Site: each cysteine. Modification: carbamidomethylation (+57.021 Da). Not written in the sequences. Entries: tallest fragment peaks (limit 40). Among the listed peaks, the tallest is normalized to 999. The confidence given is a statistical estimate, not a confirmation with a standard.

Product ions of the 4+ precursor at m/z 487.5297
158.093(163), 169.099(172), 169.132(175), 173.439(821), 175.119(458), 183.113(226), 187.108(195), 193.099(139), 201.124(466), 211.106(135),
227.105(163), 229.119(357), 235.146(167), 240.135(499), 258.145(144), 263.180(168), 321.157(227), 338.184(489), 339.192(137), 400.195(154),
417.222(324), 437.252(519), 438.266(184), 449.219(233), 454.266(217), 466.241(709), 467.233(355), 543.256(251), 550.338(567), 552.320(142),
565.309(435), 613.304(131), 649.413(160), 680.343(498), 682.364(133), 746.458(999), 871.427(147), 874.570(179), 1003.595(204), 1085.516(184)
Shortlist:
1) PEKVVEYVEKPVIVYR - firm, 99%
Chemical formula: C92H147N21O25
Theoretical neutral mass: 1946.0877 Da
Precursor mass error: +1.0 ppm
Bonds covered: 9 of 15
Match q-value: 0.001
Source protein: Major outer membrane protein (HMPREF0397_1003, D5RCR8)
Protein positions: 31-46
Cleavage: one end was not made by the enzyme
Residues whose order the peaks leave open: P1-E2, K3-V4, V5-V8, E9-K10
Fragment assignments: y1 +R at 175.119; y2 +Y at 338.184; y3 +V at 437.252; y4 +I at 550.338; y5 +V at 649.413; y6 +P at 746.458; y8 +EK at 1003.595; b2 +PE at 227.105; b4 +KV at 454.266; y1-NH3 at 158.093; y2-NH3 at 321.157; b3-H2O++ at 169.099

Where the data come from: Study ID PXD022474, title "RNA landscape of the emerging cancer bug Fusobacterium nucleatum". The sample was sourced from Fusobacterium nucleatum subsp. nucleatum ATCC 23726. The sample: strain: ATCC 23726. Protein digestion was performed with trypsin. Acquisition: HCD on Orbitrap Fusion.